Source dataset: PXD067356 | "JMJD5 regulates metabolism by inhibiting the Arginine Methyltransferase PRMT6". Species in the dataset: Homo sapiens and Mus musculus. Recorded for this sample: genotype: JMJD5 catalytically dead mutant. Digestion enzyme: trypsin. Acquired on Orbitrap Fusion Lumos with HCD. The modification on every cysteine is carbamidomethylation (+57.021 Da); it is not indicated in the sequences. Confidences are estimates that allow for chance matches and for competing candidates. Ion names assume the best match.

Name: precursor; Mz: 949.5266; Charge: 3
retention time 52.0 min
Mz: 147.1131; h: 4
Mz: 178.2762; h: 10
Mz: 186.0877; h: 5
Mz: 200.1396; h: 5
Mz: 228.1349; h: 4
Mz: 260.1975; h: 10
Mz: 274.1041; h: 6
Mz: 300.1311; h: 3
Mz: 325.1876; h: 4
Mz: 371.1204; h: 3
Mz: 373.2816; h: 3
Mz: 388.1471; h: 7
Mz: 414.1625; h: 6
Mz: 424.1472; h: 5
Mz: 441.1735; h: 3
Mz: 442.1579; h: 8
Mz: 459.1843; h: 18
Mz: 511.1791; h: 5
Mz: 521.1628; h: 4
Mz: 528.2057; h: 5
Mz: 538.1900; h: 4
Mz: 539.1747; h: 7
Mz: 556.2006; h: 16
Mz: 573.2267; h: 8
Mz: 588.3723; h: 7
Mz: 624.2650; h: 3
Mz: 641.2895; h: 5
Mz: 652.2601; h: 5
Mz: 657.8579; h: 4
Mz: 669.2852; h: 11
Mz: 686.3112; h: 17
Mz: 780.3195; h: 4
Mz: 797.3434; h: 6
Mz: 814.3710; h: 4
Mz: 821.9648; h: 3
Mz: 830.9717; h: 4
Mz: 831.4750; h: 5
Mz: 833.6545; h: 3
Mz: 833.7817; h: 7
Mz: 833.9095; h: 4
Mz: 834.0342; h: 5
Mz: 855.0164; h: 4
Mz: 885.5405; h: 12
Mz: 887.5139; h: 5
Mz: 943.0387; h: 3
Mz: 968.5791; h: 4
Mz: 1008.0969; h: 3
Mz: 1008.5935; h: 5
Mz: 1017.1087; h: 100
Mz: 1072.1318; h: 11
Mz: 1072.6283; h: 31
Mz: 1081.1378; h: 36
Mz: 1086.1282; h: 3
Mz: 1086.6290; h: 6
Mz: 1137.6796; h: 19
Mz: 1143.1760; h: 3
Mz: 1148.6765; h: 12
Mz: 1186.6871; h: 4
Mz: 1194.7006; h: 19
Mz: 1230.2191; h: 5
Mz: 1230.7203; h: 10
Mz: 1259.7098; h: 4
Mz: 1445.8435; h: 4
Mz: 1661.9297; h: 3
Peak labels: 147.11 is y1; 260.20 is y2; 373.28 is y3; 588.37 is y5; 885.54 is y8; 855.02 is y15²⁺; 968.58 is y17²⁺; 1017.11 is y18²⁺; 1081.14 is y19²⁺; 1137.68 is y20²⁺; 1194.70 is y21²⁺; 1230.22 is y22²⁺; 274.10 is b3; 388.15 is b4; 459.18 is b5; 573.23 is b6; 686.31 is b7; 814.37 is b8; 1008.10 is y18-H2O²⁺; 1008.59 is y18-NH3²⁺; 1072.13 is y19-H2O²⁺; 1072.63 is y19-NH3²⁺; 371.12 is b4-NH3; 441.17 is b5-H2O; 442.16 is b5-NH3; 556.20 is b6-NH3; 669.29 is b7-NH3; 797.34 is b8-NH3; 186.09 is int(NA); 200.14 is int(NI-CO); 228.13 is int(NI); 300.13 is int(NAN); 325.19 is int(PNI); 1230.72 is y22²⁺ 13C
Suggested sequence: SGENANIQPNIQLILRAEPTVTNILK 99%
PTMs: none | Theoretical neutral mass: 2845.5662 Da | Mass error: -2.9 ppm | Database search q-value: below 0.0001 | Protein match: Mediator of RNA polymerase II transcription subunit 24 (MED24, O75448) | Location: 397-422 | Species: Homo sapiens | Precursor neutral mass: 2845.558 Da | Order not fixed by the main ion series: S1-E3, N10-I11, Q12-E18, P19-V21, T22-N23